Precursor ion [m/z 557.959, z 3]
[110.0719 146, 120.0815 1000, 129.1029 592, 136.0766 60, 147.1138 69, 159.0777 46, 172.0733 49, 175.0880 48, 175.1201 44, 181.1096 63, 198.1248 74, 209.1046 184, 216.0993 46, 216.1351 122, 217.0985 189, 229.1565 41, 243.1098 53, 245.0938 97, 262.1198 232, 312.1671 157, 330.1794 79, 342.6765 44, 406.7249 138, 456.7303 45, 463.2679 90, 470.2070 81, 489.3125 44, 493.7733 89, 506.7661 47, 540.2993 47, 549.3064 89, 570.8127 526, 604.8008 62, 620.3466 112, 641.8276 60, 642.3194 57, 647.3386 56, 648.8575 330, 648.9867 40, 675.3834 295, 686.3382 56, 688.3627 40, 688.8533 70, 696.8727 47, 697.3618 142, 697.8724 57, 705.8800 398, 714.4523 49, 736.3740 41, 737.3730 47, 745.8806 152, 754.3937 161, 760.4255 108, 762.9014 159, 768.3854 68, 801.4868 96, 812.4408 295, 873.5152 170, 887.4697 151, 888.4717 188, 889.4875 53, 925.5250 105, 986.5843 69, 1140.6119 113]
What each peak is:
m/z 147.1138: y1+
m/z 489.3125: y4+
m/z 675.3834: y6+
m/z 812.4408: y7+
m/z 406.7249: y7++
m/z 925.5250: y8+
m/z 463.2679: y8++
m/z 1140.6119: y10+
m/z 570.8127: y10++
m/z 620.3466: y11++
m/z 648.8575: y12++
m/z 705.8800: y13++
m/z 762.9014: y14++
m/z 262.1198: b2+
m/z 129.1029: y1-H2O+
m/z 696.8727: y13-H2O++
m/z 697.3618: y13-NH3++
m/z 754.3937: y14-NH3++
m/z 245.0938: b2-NH3+
m/z 172.0733: internal NG
m/z 216.0993: internal SQ
m/z 110.0719: imm. H
m/z 120.0815: imm. F
Shortlist:
1. FNNGVSQLHGEVSRK, 0.99
Share of listed intensity explained: 61%
Backbone bonds with an ion: 10 of 14
Measured neutral mass: 1670.855 Da
Order not shown by the fragments: S6-Q7, G10-E11, V12-R14

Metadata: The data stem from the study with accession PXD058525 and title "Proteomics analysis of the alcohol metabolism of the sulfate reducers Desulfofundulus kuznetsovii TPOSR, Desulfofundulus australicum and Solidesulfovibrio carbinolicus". Experimental condition: material: cells; genotype: wild type; treatment: electron donor: methanol; dose: 20 mM; medium: sulfate basal medium with cobalt and vitamin B12; time: mid-exponential phase. Enzyme: trypsin. The mass spectrometer used was Orbitrap Exploris 480, with HCD as the fragmentation method.